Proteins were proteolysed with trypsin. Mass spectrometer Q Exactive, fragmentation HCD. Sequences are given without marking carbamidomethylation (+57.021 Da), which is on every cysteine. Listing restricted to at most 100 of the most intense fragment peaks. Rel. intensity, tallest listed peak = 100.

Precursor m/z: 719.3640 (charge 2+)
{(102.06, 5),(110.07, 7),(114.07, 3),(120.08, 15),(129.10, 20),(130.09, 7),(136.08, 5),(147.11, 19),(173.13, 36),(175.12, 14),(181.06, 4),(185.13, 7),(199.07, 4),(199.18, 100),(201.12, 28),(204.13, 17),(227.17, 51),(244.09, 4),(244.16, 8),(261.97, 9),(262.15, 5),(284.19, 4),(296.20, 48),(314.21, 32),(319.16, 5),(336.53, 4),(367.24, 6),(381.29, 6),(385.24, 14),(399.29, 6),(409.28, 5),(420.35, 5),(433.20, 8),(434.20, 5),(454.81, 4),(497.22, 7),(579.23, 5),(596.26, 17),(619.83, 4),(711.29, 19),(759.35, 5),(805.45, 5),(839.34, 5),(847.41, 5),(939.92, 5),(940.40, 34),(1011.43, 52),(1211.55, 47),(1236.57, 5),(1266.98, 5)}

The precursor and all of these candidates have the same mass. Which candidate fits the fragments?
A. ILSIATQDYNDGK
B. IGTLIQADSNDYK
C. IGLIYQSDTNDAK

A, sequence ILSIATQDYNDGK. Series b and y, matched ions: 11 for A, 3 for B and 2 for C.

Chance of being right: 99%
Marked peaks: y1 +K (147.11); y2 +G (204.13); y3 +D (319.16); y4 +N (433.20); y5 +Y (596.26); y6 +D (711.29); y8 +TQ (940.40); y9 +A (1011.43); y11 +SI (1211.55); b2 +IL (227.17); b3 +S (314.21); y1-H2O (129.10); y1-NH3 (130.09); y5-NH3 (579.23); y9-H2O^2+ (497.22); b3-H2O (296.20); b4-H2O (409.28); a2 (199.18); internal LS-CO (173.13); internal IA (185.13); internal LS (201.12); internal LSIA (385.24); Imm-Y (136.08)